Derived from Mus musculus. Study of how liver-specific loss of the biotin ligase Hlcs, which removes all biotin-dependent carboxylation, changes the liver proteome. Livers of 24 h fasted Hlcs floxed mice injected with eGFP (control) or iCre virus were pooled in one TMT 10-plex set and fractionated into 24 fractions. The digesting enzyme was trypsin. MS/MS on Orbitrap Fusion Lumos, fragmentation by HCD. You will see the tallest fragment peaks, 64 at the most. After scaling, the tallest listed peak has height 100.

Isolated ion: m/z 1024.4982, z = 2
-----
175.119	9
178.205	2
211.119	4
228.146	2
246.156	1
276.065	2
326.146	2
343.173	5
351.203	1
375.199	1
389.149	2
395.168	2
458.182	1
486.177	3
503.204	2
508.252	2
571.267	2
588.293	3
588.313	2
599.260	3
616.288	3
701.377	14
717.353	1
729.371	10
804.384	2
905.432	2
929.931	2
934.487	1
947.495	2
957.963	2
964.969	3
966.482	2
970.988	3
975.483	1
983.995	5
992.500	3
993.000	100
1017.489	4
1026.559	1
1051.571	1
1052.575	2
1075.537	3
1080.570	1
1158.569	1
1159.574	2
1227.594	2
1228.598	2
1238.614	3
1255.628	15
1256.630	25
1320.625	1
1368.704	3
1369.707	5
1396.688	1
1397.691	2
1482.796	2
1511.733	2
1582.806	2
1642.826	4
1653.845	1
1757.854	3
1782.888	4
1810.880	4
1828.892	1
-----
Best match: ARDC[+57.0215]LIPM[+15.9949]GITSENVAER
Confidence in the match: almost certain, 98%
Alternatives: none
Modifications: carbamidomethylation on C4 and oxidation on M8 | Formula: C83H142N26O30S2 | Monoisotopic mass: 2046.9827 Da | Precursor error: -0.4 ppm | Cleavages seen: 12 of 17 | From protein: 3-ketoacyl-CoA thiolase B, peroxisomal (Acaa1b, Q8VCH0) | Species: Mus musculus | Residues whose order the peaks leave open: A1-R2, P7-M8, G9-I10, N14-V15, A16-E17
Explained peaks: y1 (175.119), b2-NH3 (211.119), b2 (228.146), b3-NH3 (326.146), b3 (343.173), y3 (375.199), b4-NH3 (486.177), b4 (503.204), a5 (588.293), y5 (588.313), b5-NH3 (599.260), b5 (616.288), a6 (701.377), y6 (717.353), b6 (729.371), y7 (804.384), y8 (905.432), b9-CH4SO (966.482), p-CH4SO²⁺ (992.500), y10 (1075.537), y11-CH4SO (1158.569), y11-CH4SO iso1 (1159.574), b11-NH3 (1227.594), b11-NH3 iso1 (1228.598), y12-CH4SO (1255.628), y13-CH4SO (1368.704), b13-CH4SO (1396.688)